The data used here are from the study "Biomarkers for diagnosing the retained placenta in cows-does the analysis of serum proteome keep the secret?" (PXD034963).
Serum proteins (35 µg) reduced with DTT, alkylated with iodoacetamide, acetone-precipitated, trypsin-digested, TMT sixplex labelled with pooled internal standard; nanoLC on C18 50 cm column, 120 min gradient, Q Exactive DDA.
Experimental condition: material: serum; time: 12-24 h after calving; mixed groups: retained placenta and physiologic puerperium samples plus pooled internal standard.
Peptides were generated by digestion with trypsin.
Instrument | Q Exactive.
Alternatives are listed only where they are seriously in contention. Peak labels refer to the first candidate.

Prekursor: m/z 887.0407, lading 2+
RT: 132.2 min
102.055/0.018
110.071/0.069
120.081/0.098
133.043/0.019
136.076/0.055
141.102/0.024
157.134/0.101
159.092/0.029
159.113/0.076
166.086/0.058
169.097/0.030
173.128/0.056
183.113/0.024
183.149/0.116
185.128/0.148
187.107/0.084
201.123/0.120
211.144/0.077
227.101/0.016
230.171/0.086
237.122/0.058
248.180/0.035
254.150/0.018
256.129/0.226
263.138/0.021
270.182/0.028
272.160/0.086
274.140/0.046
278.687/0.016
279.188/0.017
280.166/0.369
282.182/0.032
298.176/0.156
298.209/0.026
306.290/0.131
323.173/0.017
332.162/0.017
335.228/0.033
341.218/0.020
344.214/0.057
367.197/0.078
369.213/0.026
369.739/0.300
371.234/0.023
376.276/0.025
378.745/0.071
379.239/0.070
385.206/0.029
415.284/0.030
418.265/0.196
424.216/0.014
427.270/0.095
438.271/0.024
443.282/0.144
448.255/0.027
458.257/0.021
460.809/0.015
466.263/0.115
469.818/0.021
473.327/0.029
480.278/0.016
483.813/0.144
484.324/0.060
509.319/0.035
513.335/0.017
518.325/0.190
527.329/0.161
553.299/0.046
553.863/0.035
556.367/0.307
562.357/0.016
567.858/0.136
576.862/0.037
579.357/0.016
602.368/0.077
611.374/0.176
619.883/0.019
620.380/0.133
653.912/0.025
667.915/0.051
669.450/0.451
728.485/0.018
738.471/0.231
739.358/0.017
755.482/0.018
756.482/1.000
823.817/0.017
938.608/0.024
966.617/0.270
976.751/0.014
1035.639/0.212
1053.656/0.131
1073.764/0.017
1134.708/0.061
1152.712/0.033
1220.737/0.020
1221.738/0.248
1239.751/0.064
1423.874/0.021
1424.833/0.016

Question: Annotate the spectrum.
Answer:
166.09  y1 +F
237.12  y2 +A
344.21  b1 +[TMT6plex]-N
443.28  b2 +V
556.37  b3 +I
669.45  b4 +L
756.48  b5 +S
966.62  b7 +PL
1053.66  b8 +S
1152.71  b9 +V
1239.75  b10 +S
1423.87  b12 +IA
738.47  b5-H2O
1035.64  b8-H2O
1134.71  b9-H2O
1221.74  b10-H2O
415.28  a2
728.49  a5
157.13  internal IA-CO
159.11  internal SV-CO
169.10  internal SV-H2O
173.13  internal LS-CO
183.11  internal LS-H2O
183.15  internal PL-CO
185.13  internal IA
187.11  internal SV
201.12  internal LS
211.14  internal PL
254.15  internal SIA-H2O
256.13  internal SVS-H2O
272.16  internal SIA
274.14  internal SVS
280.17  internal LSP-H2O
298.18  internal LSP
385.21  internal SPLS
120.08  immonium F
230.17  cleaved tag

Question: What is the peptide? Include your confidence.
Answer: [TMT6plex]-NVILSPLSVSIALAF
Confidence: very high, 99%

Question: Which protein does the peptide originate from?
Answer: Serpin A3-1 (SERPINA3-1, Q9TTE1), residues 66 to 80; the same sequence is also encoded elsewhere (other genes: 2).

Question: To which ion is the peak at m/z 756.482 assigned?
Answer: m/z 756.482 is b5: the first 5 residues (NVILS), charge 1+.

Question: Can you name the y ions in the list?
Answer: y1 and y2.